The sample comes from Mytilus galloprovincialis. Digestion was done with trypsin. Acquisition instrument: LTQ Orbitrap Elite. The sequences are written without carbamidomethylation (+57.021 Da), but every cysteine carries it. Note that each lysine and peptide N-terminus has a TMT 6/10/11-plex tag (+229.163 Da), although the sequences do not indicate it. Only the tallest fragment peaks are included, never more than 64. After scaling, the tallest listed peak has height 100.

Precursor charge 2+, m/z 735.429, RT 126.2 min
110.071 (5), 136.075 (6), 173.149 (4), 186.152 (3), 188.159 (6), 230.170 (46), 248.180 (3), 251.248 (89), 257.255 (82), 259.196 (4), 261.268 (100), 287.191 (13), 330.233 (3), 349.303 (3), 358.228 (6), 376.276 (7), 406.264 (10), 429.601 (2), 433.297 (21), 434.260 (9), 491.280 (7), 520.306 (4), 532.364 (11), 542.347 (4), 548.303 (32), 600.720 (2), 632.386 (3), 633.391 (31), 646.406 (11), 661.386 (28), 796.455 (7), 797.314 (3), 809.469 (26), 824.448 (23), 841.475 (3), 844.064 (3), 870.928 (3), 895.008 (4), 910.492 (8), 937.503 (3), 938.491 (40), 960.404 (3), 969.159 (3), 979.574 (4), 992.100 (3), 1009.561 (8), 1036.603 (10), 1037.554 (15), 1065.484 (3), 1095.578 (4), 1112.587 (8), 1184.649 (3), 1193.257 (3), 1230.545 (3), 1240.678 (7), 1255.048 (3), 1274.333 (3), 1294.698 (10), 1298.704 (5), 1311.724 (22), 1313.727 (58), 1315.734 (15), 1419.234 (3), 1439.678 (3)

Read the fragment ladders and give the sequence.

Converting the precursor at m/z 735.429 (2+) to neutral mass gives 1468.843 Da.

Take water plus a proton (19.018) as the start and read the y series from the C-terminus:
y1 376.276: +357.258 = K(+229.16)
y2 433.297: +57.021 = G
y3 532.364: +99.067 = V
y4 646.406: +114.042 = N
y5 809.469: +163.063 = Y
y7 979.574: +170.105 = a gap that fits A + V, or G + L/I (order open)
y8 1036.603: +57.029 = G
What is left from the last y ion to MH+: 433.25 = a gap that fits F + G, after taking off the terminal +229.16 (order open)

With a proton (1.007) as the starting point, the b ladder from the N-terminus reads:
b1 287.191: +286.184 = G with the terminal +229.16
b2 434.260: +147.069 = F
b3 491.280: +57.020 = G
b4 548.303: +57.023 = G
b5 661.386: +113.083 = L/I
b6 824.448: +163.062 = Y
b7 938.491: +114.043 = N
b8 1037.554: +99.063 = V
Whole peptide (MH+, less water) minus the last b ion: 414.29 = a gap that fits G + K(+229.16) (order open)

GFGGIYNVGK, calculated mass 1468.844 Da, is the peptide that was matched. Telling L from I takes more than these masses.

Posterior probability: 0.99
Marked peaks:
whole tag	230.170
b7	938.491
b4	548.303
a5	633.391
b5	661.386
y5	809.469
b6	824.448
y2	433.297
b8	1037.554
b1	287.191
y3	532.364
y4	646.406
y8	1036.603
a2	406.264
b2	434.260
a8	1009.561
a7	910.492
b3	491.280
y1	376.276
a6	796.455
immonium Y	136.075
a4	520.306
y7	979.574
a1	259.196